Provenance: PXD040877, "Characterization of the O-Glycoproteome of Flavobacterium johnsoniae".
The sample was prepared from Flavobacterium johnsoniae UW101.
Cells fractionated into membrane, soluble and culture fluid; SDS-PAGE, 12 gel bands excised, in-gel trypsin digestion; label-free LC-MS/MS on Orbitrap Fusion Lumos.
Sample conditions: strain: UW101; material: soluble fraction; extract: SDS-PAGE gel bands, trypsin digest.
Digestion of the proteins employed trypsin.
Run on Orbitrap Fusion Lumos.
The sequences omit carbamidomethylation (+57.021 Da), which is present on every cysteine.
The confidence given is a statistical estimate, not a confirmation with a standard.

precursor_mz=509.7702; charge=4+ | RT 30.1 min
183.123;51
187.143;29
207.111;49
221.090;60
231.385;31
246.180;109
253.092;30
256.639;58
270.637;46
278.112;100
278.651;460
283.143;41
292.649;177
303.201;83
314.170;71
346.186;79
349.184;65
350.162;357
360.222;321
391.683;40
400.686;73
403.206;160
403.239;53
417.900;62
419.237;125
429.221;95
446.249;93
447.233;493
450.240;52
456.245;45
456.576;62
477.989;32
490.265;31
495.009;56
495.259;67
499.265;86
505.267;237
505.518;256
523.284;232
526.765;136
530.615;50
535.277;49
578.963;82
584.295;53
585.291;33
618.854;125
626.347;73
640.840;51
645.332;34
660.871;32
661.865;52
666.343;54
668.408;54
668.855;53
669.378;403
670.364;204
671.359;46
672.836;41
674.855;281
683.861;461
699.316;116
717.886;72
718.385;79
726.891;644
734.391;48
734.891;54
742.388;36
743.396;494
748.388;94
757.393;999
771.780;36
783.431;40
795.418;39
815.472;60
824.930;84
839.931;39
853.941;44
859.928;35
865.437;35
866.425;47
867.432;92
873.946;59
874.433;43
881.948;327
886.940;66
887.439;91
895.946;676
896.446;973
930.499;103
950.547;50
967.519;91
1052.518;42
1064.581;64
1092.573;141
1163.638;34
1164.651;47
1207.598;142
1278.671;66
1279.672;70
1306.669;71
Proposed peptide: [Delta:H(2)C(2)]-RYTHDTIRPLSFYGGVK (moderate)
Peak labels: {"183.12": "b1", "221.09": "internal YG", "246.18": "y2", "253.09": "internal HD", "278.11": "internal YGG", "292.65": "b4++", "303.20": "y3", "346.19": "b2", "350.16": "b5++", "360.22": "y4", "391.68": "b6-H2O++", "400.69": "b6++", "419.24": "a3", "429.22": "b3-H2O", "447.23": "b3", "456.25": "b11+++", "456.58": "b11+++ isotope", "505.27": "b12+++", "505.52": "prec-NH3++++", "523.28": "y5", "526.77": "b8-NH3++", "530.62": "y14+++", "535.28": "b8++", "584.30": "b4", "618.85": "y11++", "660.87": "y12-NH3++", "669.38": "y12++", "674.86": "b11-H2O++", "683.86": "b11++", "699.32": "b5", "717.89": "y13-H2O++", "718.39": "y13-NH3++", "726.89": "y13++", "748.39": "b12-H2O++", "795.42": "y14++", "867.43": "b14++", "886.94": "b15-H2O++", "887.44": "b15-NH3++", "895.95": "b15++", "896.45": "b15++ isotope", "967.52": "y9", "1052.52": "b8-NH3", "1279.67": "b10"}